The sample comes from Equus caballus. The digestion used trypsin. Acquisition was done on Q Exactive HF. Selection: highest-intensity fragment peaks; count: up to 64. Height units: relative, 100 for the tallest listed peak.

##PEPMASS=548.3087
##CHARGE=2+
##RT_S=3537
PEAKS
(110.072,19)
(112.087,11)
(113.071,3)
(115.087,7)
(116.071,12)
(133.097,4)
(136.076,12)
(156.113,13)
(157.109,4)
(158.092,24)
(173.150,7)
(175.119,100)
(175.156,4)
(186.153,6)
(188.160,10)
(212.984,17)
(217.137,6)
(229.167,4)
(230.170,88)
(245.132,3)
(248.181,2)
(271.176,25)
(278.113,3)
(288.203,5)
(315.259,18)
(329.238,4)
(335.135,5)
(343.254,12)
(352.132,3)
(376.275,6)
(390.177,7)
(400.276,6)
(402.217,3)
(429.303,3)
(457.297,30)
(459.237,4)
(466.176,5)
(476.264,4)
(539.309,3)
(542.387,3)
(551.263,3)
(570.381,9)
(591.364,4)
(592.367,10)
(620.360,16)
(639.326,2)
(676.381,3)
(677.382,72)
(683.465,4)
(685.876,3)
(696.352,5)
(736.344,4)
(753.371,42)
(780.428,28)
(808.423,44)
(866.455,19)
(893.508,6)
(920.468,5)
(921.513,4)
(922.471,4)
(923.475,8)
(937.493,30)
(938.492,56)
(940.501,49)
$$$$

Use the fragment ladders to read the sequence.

The 2+ precursor ion, m/z 548.3087, has neutral mass 1094.603 Da.

y series, read from the C-terminus, starting from water plus a proton (19.018):
y1 175.119: +156.101 = R
y2 288.203: +113.084 = L/I
y4 476.264: +188.061 = a mass that would fit G + M, or S + T
y5 639.326: +163.062 = Y
y6 696.352: +57.026 = G
y7 753.371: +57.019 = G
MH+ minus the last y ion: 342.24 = L/I with the terminal +229.16

Reading the b ions from the N-terminus, with a proton (1.007) as the start:
b1 343.254: +342.247 = L/I with the terminal +229.16
b2 400.276: +57.022 = G
b3 457.297: +57.021 = G
b4 620.360: +163.063 = Y
b5 677.382: +57.022 = G
b6 808.423: +131.041 = M
b7 921.513: +113.090 = L/I
Difference between MH+ less water and the last b ion: 156.09 = R

[TMT6plex]-LGGYGMLR is the matched peptide, and its calculated mass is 1094.611 Da. Caveat: nothing in these steps tells L from I.

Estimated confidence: very strong, 99%
Peak labels: 112.09 = R-NH3 immonium, 136.08 = Y immonium, 157.11 = y1-H2O, 158.09 = y1-NH3, 175.12 = y1, 217.14 = internal-ML-CO, 230.17 = intact tag, 245.13 = internal-ML, 271.18 = y2-NH3, 278.11 = internal-GGY, 288.20 = y2, 315.26 = a1, 335.14 = internal-GGYG, 343.25 = b1, 352.13 = internal-YGM, 400.28 = b2, 402.22 = y3-NH3, 429.30 = a3, 457.30 = b3, 459.24 = y4-NH3, 476.26 = y4, 539.31 = parent-H2O²⁺, 592.37 = a4, 620.36 = b4, 639.33 = y5, 677.38 = b5, 696.35 = y6, 736.34 = y7-NH3, 753.37 = y7, 780.43 = a6, 808.42 = b6, 893.51 = a7, 921.51 = b7